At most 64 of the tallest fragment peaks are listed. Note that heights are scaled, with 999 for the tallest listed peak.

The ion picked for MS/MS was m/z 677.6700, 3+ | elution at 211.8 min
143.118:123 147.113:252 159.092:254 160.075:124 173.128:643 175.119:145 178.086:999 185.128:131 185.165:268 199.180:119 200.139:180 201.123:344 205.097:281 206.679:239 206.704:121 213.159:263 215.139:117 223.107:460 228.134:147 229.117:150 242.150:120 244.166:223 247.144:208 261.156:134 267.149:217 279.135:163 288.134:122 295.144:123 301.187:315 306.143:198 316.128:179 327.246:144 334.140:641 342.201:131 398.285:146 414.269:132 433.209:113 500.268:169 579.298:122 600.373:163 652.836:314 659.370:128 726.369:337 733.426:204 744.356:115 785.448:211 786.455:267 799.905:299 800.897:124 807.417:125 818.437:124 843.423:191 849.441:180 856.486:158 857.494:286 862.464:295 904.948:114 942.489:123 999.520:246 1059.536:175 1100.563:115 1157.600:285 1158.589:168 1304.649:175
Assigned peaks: 147.11 [y1] | 178.09 [a1] | 200.14 [internal-QV-CO] | 205.10 [internal-FG] | 228.13 [internal-QV] | 244.17 [y2] | 247.14 [internal-VF] | 267.15 [internal-FF-CO] | 295.14 [internal-FF] | 301.19 [y3] | 306.14 [a2] | 316.13 [b2-H2O] | 334.14 [b2] | 414.27 [y4] | 433.21 [b3] | 500.27 [y9++] | 579.30 [y11++] | 652.84 [y12++] | 726.37 [y13++] | 733.43 [y7] | 799.91 [y14++] | 849.44 [y15++] | 862.46 [y8] | 904.95 [y16-NH3++] | 999.52 [y9] | 1100.56 [y10] | 1157.60 [y11] | 1304.65 [y12]
Best match: [Acetyl]-YQVFFFGTHETAFLGPK
Chance of being right: 0.99
Modified residues: acetylation on the N-terminus | Calculated mass: 2029.9938 Da | Explained intensity: 51% | Bonds covered: 13 of 16 | Protein: Hepatoma-derived growth factor (HDGF, P51858) | Location: 45-61 | Organism: Homo sapiens | Residues whose order the peaks leave open: Y1-Q2, T11-F13

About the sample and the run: Sample: Homo sapiens. The study asks which proteins and pathways depend on ARID1A status in ovarian clear cell carcinoma cell lines. ARID1A wild-type OVCA429 cells with or without CRISPR knockout of ARID1A, and ARID1A-mutant OVISE cells with or without doxycycline-induced wild-type ARID1A expression, were compared by label-free proteomics in biological triplicates. The sample: strain: OVISE; material: cultured cells; genotype: ARID1A mutant with tet-inducible wild-type ARID1A; treatment: doxycycline (ARID1A induction); dose: 1 µg/ml; time: 96 h; medium: RPMI 1640 with 10% fetal calf serum. Enzyme used for proteolysis: trypsin. The experiment used HCD for fragmentation.